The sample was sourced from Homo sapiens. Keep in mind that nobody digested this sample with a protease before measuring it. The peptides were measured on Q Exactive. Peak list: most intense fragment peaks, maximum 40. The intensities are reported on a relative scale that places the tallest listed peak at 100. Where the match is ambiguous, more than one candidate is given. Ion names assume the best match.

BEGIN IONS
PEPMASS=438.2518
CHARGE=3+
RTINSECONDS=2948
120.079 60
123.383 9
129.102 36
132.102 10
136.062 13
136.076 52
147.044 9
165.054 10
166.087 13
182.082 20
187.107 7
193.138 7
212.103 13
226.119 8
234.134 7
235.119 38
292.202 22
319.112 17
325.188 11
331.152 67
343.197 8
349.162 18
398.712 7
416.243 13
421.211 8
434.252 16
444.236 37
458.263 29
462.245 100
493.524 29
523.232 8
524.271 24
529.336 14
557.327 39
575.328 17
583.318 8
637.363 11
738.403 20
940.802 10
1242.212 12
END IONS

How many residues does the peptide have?
Residues: 11.

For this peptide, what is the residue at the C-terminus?
Tyrosine, written Y.

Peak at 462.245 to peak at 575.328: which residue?
The separation is 113.083, consistent with leucine or isoleucine (L/I) at residue mass 113.084.

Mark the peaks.
182.082 -> y1 +Y, 524.271 -> y4 +KDV, 637.363 -> y5 +L, 738.403 -> y6 +T, 235.119 -> b2 +HP, 349.162 -> b3 +N, 462.245 -> b4 +I, 575.328 -> b5 +I, 331.152 -> b3-H2O, 444.236 -> b4-H2O, 557.327 -> b5-H2O, 434.252 -> a4, 212.103 -> internal-PN, 325.188 -> internal-PNI, 343.197 -> internal-KDV, 458.263 -> internal-TLKD, 136.076 -> Y immonium

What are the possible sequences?
HPNIITLKDVY
Reliability: almost certain
Runners-up: n/a

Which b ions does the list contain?
b2, b3, b4 and b5.